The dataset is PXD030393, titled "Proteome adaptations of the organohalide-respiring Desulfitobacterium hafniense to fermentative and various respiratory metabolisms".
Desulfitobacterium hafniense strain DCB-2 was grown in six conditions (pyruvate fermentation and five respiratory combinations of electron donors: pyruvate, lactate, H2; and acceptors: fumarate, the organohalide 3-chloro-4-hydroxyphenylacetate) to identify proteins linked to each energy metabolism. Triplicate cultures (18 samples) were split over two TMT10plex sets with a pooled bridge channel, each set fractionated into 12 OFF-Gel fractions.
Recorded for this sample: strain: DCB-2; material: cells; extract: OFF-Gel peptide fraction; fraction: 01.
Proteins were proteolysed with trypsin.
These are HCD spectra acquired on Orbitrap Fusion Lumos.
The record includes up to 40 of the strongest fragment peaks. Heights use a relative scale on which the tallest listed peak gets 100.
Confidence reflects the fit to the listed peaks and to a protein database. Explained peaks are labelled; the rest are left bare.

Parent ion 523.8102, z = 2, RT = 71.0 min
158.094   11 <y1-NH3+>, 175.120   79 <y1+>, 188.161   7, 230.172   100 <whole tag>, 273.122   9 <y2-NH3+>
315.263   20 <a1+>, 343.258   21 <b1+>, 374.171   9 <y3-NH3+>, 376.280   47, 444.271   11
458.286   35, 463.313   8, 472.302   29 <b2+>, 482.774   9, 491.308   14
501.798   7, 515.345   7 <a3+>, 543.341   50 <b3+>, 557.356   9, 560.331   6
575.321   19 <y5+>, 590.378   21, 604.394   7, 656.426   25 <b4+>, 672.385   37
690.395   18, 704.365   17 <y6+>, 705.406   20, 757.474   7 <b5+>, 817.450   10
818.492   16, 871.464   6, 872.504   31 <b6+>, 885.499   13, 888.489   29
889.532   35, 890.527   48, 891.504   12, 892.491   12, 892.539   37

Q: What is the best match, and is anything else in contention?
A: (tmt)-IEAITDR (99%)

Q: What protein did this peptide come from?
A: YibE/F family protein (Dhaf_4236, B8FUH3), residues 62 to 68.

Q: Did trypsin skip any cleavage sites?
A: Missed sites: 0.

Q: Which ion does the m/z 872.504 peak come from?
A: The ion b6+ accounts for m/z 872.504: the first 6 residues (IEAITD), charge 1+.